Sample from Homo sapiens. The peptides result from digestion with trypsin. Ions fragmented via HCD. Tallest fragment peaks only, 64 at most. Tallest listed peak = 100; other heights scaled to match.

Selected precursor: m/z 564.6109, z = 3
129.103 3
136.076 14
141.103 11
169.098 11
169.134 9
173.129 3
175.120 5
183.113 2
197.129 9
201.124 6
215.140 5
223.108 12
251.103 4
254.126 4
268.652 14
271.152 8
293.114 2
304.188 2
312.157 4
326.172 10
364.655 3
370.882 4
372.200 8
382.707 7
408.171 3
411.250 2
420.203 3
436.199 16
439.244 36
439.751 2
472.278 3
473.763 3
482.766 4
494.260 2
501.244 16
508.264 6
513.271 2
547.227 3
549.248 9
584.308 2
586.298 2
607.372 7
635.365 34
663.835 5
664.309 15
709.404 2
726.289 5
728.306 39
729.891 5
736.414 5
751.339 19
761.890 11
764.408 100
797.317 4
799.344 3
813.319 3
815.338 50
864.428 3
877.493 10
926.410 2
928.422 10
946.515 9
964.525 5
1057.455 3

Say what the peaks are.
136.076 Imm-Y, 141.103 int. PA-CO, 169.098 int. PA, 169.134 int. PV-CO, 173.129 int. IS-CO, 175.120 y1, 183.113 int. IS-H2O, 197.129 int. PV, 201.124 int. IS, 223.108 int. SY-CO, 251.103 int. SY, 254.126 b2-NH3, 268.652 b5++, 271.152 b2, 293.114 int. YE, 326.172 int. PVE, 364.655 y5++, 372.200 y3-CH4SO, 382.707 b7++, 408.171 y6++, 411.250 a4, 436.199 y3, 439.244 b4, 473.763 b9-H2O++, 482.766 b9++, 494.260 int. PAPVE, 501.244 y4-CH4SO, 547.227 y4-H2O, 607.372 a6, 635.365 b6, 664.309 y5-CH4SO, 728.306 y5, 736.414 a7, 751.339 y6-CH4SO, 764.408 b7, 815.338 y6, 864.428 y7-CH4SO, 877.493 b8, 928.422 y7, 946.515 b9-H2O, 964.525 b9

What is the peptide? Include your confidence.
NRPAPVEISYENM[+15.9949]R - 0.99

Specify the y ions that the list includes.
y1, y3, y5, y6 and y7.

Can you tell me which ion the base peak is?
m/z 764.408 is assigned as b7, that is, the first 7 residues (NRPAPVE), charge 1+.